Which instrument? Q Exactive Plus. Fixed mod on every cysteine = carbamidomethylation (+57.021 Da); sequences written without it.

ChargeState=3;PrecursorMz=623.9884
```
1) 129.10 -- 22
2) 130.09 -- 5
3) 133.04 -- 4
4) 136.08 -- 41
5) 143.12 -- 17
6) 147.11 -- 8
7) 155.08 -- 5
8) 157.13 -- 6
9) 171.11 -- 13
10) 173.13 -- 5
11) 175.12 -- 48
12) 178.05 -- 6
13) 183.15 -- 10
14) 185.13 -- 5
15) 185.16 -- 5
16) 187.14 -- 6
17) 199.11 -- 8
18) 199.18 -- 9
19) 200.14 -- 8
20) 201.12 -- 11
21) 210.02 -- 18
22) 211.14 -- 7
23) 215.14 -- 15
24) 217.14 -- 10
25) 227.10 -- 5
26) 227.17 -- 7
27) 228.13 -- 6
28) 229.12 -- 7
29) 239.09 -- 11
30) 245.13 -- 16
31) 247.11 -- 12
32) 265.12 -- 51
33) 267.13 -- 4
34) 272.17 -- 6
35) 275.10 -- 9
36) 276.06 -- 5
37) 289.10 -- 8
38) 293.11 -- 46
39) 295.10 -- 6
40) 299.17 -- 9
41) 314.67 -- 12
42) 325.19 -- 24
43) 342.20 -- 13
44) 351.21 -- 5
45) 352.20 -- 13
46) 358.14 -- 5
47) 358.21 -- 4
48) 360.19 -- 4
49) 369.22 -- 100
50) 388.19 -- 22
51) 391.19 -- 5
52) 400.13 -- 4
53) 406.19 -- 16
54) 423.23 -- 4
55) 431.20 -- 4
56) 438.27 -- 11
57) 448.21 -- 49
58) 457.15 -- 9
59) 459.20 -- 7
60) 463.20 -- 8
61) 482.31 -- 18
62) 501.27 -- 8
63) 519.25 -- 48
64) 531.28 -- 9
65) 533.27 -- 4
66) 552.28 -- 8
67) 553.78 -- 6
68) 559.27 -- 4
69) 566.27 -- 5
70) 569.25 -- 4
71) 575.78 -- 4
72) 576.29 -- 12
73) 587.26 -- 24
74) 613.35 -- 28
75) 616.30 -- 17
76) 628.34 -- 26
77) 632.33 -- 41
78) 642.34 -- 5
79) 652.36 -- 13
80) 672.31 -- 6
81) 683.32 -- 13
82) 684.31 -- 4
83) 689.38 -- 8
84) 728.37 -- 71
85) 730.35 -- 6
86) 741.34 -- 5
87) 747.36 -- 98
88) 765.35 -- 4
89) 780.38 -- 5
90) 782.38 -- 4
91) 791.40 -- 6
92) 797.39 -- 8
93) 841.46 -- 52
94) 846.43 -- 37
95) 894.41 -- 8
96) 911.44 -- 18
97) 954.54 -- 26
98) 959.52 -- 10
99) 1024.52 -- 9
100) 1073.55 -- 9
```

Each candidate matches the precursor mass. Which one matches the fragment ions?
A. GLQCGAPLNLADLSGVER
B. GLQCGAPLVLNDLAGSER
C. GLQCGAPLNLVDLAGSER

Option: C; peptide: GLQCGAPLNLVDLAGSER. Matches (b and y ions) = 13 for A, 15 for B and 18 for C.

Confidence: high, 99%
Assignments: 133.04: C(cam) immonium, 143.12: a2, 171.11: b2, 175.12: y1, 289.10: int CGA, 299.17: b3, 325.19: int PLN, 391.19: y3, 438.27: int PLNL, 448.21: y4, 459.20: b4, 519.25: y5, 559.27: a6, 569.25: b6-H2O, 587.26: b6, 632.33: y6, 642.34: y12^2, 652.36: int PLNLVD, 684.31: b7, 747.36: y7, 797.39: b8, 846.43: y8, 894.41: b9-NH3, 911.44: b9, 959.52: y9, 1024.52: b10, 1073.55: y10